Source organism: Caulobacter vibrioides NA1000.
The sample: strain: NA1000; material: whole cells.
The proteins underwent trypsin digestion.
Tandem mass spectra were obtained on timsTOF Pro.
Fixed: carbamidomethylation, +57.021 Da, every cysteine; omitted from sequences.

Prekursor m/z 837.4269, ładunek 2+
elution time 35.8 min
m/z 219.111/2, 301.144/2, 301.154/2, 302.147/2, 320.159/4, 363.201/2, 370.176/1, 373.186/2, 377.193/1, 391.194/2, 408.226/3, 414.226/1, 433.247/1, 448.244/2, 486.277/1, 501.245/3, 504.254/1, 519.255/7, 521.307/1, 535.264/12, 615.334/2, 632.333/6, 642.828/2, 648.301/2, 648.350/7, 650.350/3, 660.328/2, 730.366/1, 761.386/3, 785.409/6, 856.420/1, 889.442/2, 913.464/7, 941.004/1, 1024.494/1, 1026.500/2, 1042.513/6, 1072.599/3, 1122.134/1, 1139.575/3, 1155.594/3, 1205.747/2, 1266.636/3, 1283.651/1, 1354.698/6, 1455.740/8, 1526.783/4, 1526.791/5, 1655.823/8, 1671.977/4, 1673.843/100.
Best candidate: FATAQIEQHLSAMAR
How sure: very strong, 99%
Not ruled out: none in contention
Elemental formula: C72H116N22O22S
Precursor error: +2.2 ppm
Cleavages seen: 11 of 14
Precursor neutral mass: 1672.839 Da
Order not shown by the fragments: S11-A12, M13-R15
Labelled peaks: 377.193 y3 | 535.264 y5 | 648.350 y6 | 785.409 y7 | 913.464 y8 | 1042.513 y9 | 1155.594 y10 | 1283.651 y11 | 1354.698 y12 | 1455.740 y13 | 1526.783 y14 | 219.111 b2 | 320.159 b3 | 391.194 b4 | 519.255 b5 | 632.333 b6 | 761.386 b7 | 889.442 b8 | 1026.500 b9 | 1139.575 b10 | 1024.494 y9-H2O | 1266.636 y11-NH3 | 302.147 b3-H2O | 373.186 b4-H2O | 501.245 b5-H2O | 363.201 a4 | 1673.843 precursor